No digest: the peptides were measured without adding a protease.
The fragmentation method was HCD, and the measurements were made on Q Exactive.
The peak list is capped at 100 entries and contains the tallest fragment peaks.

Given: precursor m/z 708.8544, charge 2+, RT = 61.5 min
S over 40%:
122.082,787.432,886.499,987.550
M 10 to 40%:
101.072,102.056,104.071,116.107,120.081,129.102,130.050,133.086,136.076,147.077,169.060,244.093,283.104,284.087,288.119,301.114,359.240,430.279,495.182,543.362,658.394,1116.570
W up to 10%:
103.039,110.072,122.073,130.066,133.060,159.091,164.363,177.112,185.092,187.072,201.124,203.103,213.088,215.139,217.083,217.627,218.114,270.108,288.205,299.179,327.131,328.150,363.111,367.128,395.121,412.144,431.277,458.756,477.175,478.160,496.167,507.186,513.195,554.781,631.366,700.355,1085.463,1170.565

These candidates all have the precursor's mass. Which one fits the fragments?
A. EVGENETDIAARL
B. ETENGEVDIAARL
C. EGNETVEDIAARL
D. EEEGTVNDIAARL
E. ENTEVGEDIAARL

C.

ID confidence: very high
Interpreted peaks: y2 +RL at 288.205, y3 +A at 359.240, y4 +A at 430.279, y5 +I at 543.362, y6 +D at 658.394, y7 +E at 787.432, y8 +V at 886.499, y9 +T at 987.550, b2 +EG at 187.072, b3 +N at 301.114, b2-H2O at 169.060, b3-H2O at 283.104, b3-NH3 at 284.087, b4-H2O at 412.144, b5-H2O at 513.195, a1 at 102.056, int. TV at 201.124, int. NE at 244.093